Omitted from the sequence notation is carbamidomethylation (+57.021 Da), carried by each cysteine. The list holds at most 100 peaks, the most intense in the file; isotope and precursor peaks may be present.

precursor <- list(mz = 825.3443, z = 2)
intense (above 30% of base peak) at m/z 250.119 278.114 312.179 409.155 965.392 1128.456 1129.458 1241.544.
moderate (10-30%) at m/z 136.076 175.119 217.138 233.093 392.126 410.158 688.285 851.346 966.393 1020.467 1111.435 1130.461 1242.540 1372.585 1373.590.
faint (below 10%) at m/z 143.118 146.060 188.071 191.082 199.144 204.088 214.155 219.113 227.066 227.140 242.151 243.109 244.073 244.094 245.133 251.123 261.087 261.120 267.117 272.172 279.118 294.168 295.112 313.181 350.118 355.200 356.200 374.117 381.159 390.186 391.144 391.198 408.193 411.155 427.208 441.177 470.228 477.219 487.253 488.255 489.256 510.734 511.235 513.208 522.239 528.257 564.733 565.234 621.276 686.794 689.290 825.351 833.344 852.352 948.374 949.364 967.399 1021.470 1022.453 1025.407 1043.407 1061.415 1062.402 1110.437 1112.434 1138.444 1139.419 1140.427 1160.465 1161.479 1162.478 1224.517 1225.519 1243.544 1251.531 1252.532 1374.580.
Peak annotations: 136.076 = imm Y, 175.119 = y_1, 217.138 = MI-CO internal, 245.133 = MI internal, 250.119 = a_2, 251.123 = a_2+i, 261.087 = b_2-NH3, 267.117 = YM-CO internal, 278.114 = b_2, 279.118 = b_2+i, 294.168 = y_2-H2O, 295.112 = YM internal, 312.179 = y_2, 313.181 = y_2+i, 381.159 = a_3, 391.144 = b_3-H2O, 391.198 = IYN internal, 392.126 = b_3-NH3, 408.193 = YMI internal, 409.155 = b_3, 410.158 = b_3+i, 427.208 = y_3, 441.177 = YNY internal, 522.239 = b_4, 528.257 = y_4, 564.733 = y_8^2, 565.234 = y_8^2+i, 621.276 = y_9^2, 686.794 = y_10^2, 688.285 = y_5, 689.290 = y_5+i, 825.351 = precursor^2, 833.344 = y_6-H2O, 851.346 = y_6, 852.352 = y_6+i, 948.374 = y_7-NH3, 965.392 = y_7, 966.393 = y_7+i, 967.399 = y_7+2i, 1110.437 = y_8-H2O, 1111.435 = y_8-NH3, 1112.434 = y_8-NH3+i, 1128.456 = y_8, 1129.458 = y_8+i, 1130.461 = y_8+2i, 1224.517 = y_9-NH3, 1225.519 = y_9-NH3+i, 1241.544 = y_9, 1242.540 = y_9+i, 1243.544 = y_9+2i, 1372.585 = y_10, 1373.590 = y_10+i
Call: NYMIYNYCTDHR
Certainty: secure, 99%
Not ruled out: none found
Mass error: -1.3 ppm
Cleavages seen: 10 of 11
Protein match: Xyloglucan endotransglucosylase/hydrolase protein 24 (XTH24, P24806)
Order taken from the database: N1-Y2

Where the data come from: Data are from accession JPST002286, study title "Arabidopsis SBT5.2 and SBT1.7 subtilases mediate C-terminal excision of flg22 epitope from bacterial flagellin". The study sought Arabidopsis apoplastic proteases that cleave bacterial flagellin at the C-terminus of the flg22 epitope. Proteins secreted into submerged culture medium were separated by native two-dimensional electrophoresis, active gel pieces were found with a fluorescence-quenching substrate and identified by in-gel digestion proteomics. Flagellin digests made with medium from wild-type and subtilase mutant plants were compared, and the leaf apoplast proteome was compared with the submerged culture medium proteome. Experimental condition: organism: Arabidopsis thaliana; strain: Columbia; material: submerged culture medium; genotype: wild type; medium: B5 liquid medium with 1% sucrose; extract: Lys-C/trypsin digest. Cleavage enzyme: trypsin. Note that the data were acquired on Q Exactive with HCD fragmentation.